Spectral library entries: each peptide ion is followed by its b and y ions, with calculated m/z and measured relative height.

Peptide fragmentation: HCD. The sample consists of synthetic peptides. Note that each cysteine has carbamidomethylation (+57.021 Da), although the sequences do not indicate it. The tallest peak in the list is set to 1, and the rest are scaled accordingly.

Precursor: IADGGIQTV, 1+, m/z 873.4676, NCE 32
756.389; 0.07 b(8)
655.341; 0.14 b(7)
527.282; 0.28 b(6)
460.277; 0.03 y(4)
414.198; 1.00 b(5)
357.177; 0.11 b(4)
347.193; 0.24 y(3)
300.155; 0.19 b(3)
219.134; 0.07 y(2)
185.128; 0.08 b(2)
118.086; 0.17 y(1)

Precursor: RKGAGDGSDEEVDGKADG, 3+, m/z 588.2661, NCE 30
1102.476; 0.23 b(11)
973.433; 0.20 b(10)
919.400; 0.10 y(9)
844.391; 0.43 b(9)
790.358; 0.34 y(8)
786.866; 0.10 b(16)^2
751.348; 0.11 b(15)^2
729.364; 0.14 b(8)
661.315; 0.79 y(7)
658.789; 0.20 b(13)^2
642.332; 0.12 b(7)
601.276; 0.21 b(12)^2
585.310; 0.22 b(6)
562.247; 0.98 y(6)
551.742; 0.93 b(11)^2
487.220; 0.54 b(10)^2
470.283; 0.07 b(5)
447.220; 0.42 y(5)
422.699; 1.00 b(9)^2
390.198; 0.12 y(4)
365.186; 0.09 b(8)^2
342.225; 0.05 b(3)
331.161; 0.08 y(7)^2
293.159; 0.23 b(6)^2
191.066; 0.12 y(2)

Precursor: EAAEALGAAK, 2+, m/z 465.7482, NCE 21
801.446; 0.03 y(9)
730.409; 0.38 y(8)
659.372; 0.37 y(7)
530.330; 1.00 y(6)
459.293; 0.51 y(5)
401.227; 0.03 y(9)^2
401.167; 0.03 b(4)
365.708; 0.33 y(8)^2
346.208; 0.68 y(4)
330.190; 0.05 y(7)^2
289.187; 0.06 y(3)
272.124; 0.17 b(3)
218.150; 0.13 y(2)
201.087; 0.50 b(2)
147.113; 0.06 y(1)

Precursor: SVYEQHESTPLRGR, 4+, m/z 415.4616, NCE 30
736.866; 0.01 y(12)^2
655.334; 0.18 y(11)^2
598.378; 0.01 y(5)
590.813; 0.34 y(10)^2
526.783; 0.41 y(9)^2
524.602; 0.03 y(13)^3
491.580; 1.00 y(12)^3
458.254; 0.26 y(8)^2
437.225; 0.09 y(11)^3
393.733; 0.14 y(7)^2
351.525; 0.10 y(9)^3
350.217; 0.01 y(6)^2
299.693; 0.02 y(5)^2
187.108; 0.11 b(2)
175.119; 0.05 y(1)

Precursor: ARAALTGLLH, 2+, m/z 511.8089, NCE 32
867.541; 0.43 b(9)
795.472; 0.02 y(8)
754.457; 0.34 b(8)
641.373; 0.15 b(7)
584.352; 0.01 b(6)
540.314; 0.02 y(5)
483.304; 0.01 b(5)
439.266; 0.02 y(4)
269.161; 0.15 y(2)
228.146; 0.01 b(2)
156.077; 1.00 y(1)

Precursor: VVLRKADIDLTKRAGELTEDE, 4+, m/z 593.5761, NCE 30
1010.599; 0.05 b(9)
990.584; 0.03 b(18)^2
940.060; 0.06 b(17)^2
895.572; 0.01 b(8)
883.518; 0.08 b(16)^2
818.996; 0.01 b(15)^2
795.404; 0.01 y(14)^2
782.488; 0.09 b(7)
758.076; 0.02 y(20)^3
754.967; 0.02 b(13)^2
742.081; 1.00 b(20)^3
725.053; 0.04 y(19)^3
703.739; 0.52 b(19)^3
676.917; 0.01 b(12)^2
660.725; 0.46 b(18)^3
627.042; 0.32 b(17)^3
612.869; 0.02 b(11)^2
589.348; 0.16 b(16)^3
562.345; 0.05 b(10)^2
505.803; 0.12 b(9)^2
503.647; 0.01 b(13)^3
493.178; 0.01 y(4)
448.290; 0.02 b(8)^2
392.130; 0.02 y(3)
391.748; 0.07 b(7)^2
263.087; 0.50 y(2)
199.144; 0.06 b(2)
148.060; 0.57 y(1)

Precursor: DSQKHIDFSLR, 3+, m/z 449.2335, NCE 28
887.473; 0.12 y(7)
824.390; 0.03 b(7)
750.414; 0.22 y(6)
709.363; 0.03 b(6)
637.330; 1.00 y(5)
615.833; 0.18 y(10)^2
596.279; 0.21 b(5)
572.317; 0.16 y(9)^2
529.749; 0.03 b(9)^2
522.303; 0.90 y(4)
508.288; 0.36 y(8)^2
486.233; 0.04 b(8)^2
459.220; 0.05 b(4)
444.240; 0.64 y(7)^2
412.698; 0.66 b(7)^2
375.711; 0.13 y(6)^2
375.235; 0.45 y(3)
355.185; 0.26 b(6)^2
331.125; 0.03 b(3)
298.643; 0.28 b(5)^2
288.203; 0.11 y(2)
261.655; 0.05 y(4)^2
203.066; 0.20 b(2)
175.119; 0.22 y(1)

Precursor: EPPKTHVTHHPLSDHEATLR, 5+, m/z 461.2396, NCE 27
1041.532; 0.02 y(9)
928.448; 0.06 y(8)
841.416; 0.02 y(7)
806.913; 0.01 y(14)^2
726.389; 0.04 y(6)
660.345; 0.02 y(17)^3
638.326; 0.07 y(11)^2
617.647; 0.07 y(16)^3
589.330; 0.30 y(5)
583.964; 0.04 y(15)^3
569.796; 0.69 y(10)^2
538.278; 0.20 y(14)^3
526.267; 0.02 b(14)^3
521.270; 0.27 y(9)^2
514.270; 0.04 b(9)^2
505.255; 0.45 y(13)^3
487.925; 0.01 b(13)^3
471.573; 0.07 y(12)^3
464.728; 0.34 y(8)^2
460.288; 0.59 y(4)
425.886; 0.19 y(11)^3
421.212; 0.04 y(7)^2
389.251; 0.28 y(3)
380.200; 1.00 y(10)^3
363.698; 0.16 y(6)^2
295.169; 0.02 y(5)^2
288.203; 0.07 y(2)
227.103; 0.01 b(2)
195.129; 0.03 y(3)^2
175.119; 0.19 y(1)

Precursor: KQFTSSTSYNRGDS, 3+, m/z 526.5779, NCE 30
986.417; 0.02 y(9)
899.385; 0.18 y(8)
867.421; 0.08 b(8)
798.338; 0.97 y(7)
780.389; 0.13 b(7)
736.842; 0.14 b(13)^2
711.306; 1.00 y(6)
679.341; 0.28 b(6)
650.818; 0.04 b(11)^2
592.309; 0.24 b(5)
548.242; 0.86 y(5)
505.277; 0.14 b(4)
450.196; 0.05 y(8)^2
434.199; 0.10 y(4)
404.229; 0.06 b(3)
399.672; 0.11 y(7)^2
356.156; 0.13 y(6)^2
257.161; 0.04 b(2)
253.142; 0.03 b(4)^2
221.077; 0.02 y(2)
106.050; 0.17 y(1)

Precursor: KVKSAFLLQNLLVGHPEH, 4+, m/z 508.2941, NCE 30
1015.532; 0.09 y(9)
901.489; 0.11 y(8)
887.571; 0.13 b(8)
788.405; 0.41 y(7)
774.487; 0.52 b(7)
678.424; 0.07 b(12)^2
675.321; 0.70 y(6)
661.403; 0.28 b(6)
634.691; 0.04 y(17)^3
628.841; 0.43 y(11)^2
621.882; 0.15 b(11)^2
576.253; 0.63 y(5)
572.299; 0.48 y(10)^2
565.340; 0.43 b(10)^2
550.335; 0.02 b(15)^3
519.231; 0.09 y(4)
514.335; 0.09 b(5)
457.258; 0.02 y(12)^3
451.248; 0.17 y(8)^2
444.289; 0.15 b(8)^2
419.563; 0.17 y(11)^3
394.706; 0.24 y(7)^2
387.747; 0.28 b(7)^2
382.172; 0.59 y(3)
381.868; 0.07 y(10)^3
377.229; 0.02 b(10)^3
356.266; 0.04 b(3)
338.164; 0.24 y(6)^2
331.205; 0.09 b(6)^2
288.630; 0.09 y(5)^2
285.119; 0.02 y(2)
228.171; 0.07 b(2)
156.077; 1.00 y(1)

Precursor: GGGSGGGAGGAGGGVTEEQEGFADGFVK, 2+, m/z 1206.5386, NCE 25
1982.909; 0.04 y(21)
1962.806; 0.16 b(24)
1911.872; 0.30 y(20)
1854.850; 0.15 y(19)
1847.779; 0.07 b(23)
1797.829; 0.13 y(18)
1776.742; 0.10 b(22)
1726.792; 0.55 y(17)
1669.770; 0.22 y(16)
1629.674; 0.05 b(21)
1612.749; 0.21 y(15)
1572.652; 0.20 b(20)
1555.728; 0.11 y(14)
1456.659; 0.77 y(13)
1443.609; 0.12 b(19)
1355.611; 0.35 y(12)
1315.551; 0.18 b(18)
1226.569; 0.48 y(11)
1186.508; 0.25 b(17)
1178.028; 0.02 y(27)^2
1149.517; 0.27 y(26)^2
1121.006; 0.11 y(25)^2
1097.526; 0.39 y(10)
1077.490; 0.30 y(24)^2
1057.466; 0.23 b(16)
1048.980; 0.24 y(23)^2
1020.469; 0.32 y(22)^2
991.958; 0.13 y(21)^2
969.468; 0.43 y(9)
956.418; 0.71 b(15)
927.929; 0.03 y(19)^2
857.350; 0.13 b(14)
840.425; 0.74 y(8)
800.328; 0.18 b(13)
783.404; 0.17 y(7)
743.307; 0.21 b(12)
686.285; 0.47 b(11)
636.335; 0.65 y(6)
615.248; 0.15 b(10)
565.298; 0.47 y(5)
558.227; 0.12 b(9)
501.205; 0.30 b(8)
450.271; 1.00 y(4)
430.168; 0.04 b(7)
393.250; 0.12 y(3)
373.147; 0.03 b(6)
316.125; 0.03 b(5)
246.181; 0.28 y(2)
147.113; 0.21 y(1)

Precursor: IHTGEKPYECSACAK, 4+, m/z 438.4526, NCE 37
696.280; 0.07 y(6)
666.357; 0.06 b(6)
538.262; 0.17 b(5)
536.250; 0.37 y(5)
528.261; 0.10 b(9)^2
463.740; 0.12 b(8)^2
449.218; 0.49 y(4)
382.208; 0.02 b(7)^2
378.181; 0.73 y(3)
352.198; 0.15 b(3)
251.150; 1.00 b(2)
218.150; 0.43 y(2)
189.594; 0.02 y(3)^2
147.113; 0.40 y(1)

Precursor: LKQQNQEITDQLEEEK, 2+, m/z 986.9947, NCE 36
1603.745; 0.03 y(13)
1475.686; 0.15 y(12)
1361.643; 0.09 y(11)
1326.665; 0.05 b(11)
1233.584; 0.32 y(10)
1198.606; 0.18 b(10)
1104.542; 0.48 y(9)
991.458; 1.00 y(8)
982.532; 0.17 b(8)
930.453; 0.12 y(15)^2
890.410; 0.45 y(7)
869.448; 0.20 b(7)
775.383; 0.54 y(6)
647.325; 0.54 y(5)
612.346; 0.15 b(5)
599.807; 0.05 b(10)^2
534.241; 0.87 y(4)
498.303; 0.11 b(4)
405.198; 0.45 y(3)
370.245; 0.70 b(3)
276.155; 0.52 y(2)
242.186; 0.67 b(2)
147.113; 0.40 y(1)

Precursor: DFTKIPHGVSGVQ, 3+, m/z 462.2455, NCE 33
896.462; 0.01 b(8)
839.441; 0.02 b(7)
702.382; 0.01 b(6)
605.329; 0.08 b(5)
570.296; 0.18 b(11)^2
541.785; 0.05 b(10)^2
498.269; 0.09 b(9)^2
492.245; 0.02 b(4)
489.267; 0.03 y(5)
448.735; 0.43 b(8)^2
420.224; 0.13 b(7)^2
364.150; 0.08 b(3)
263.103; 0.21 b(2)
246.145; 0.02 y(2)
147.076; 1.00 y(1)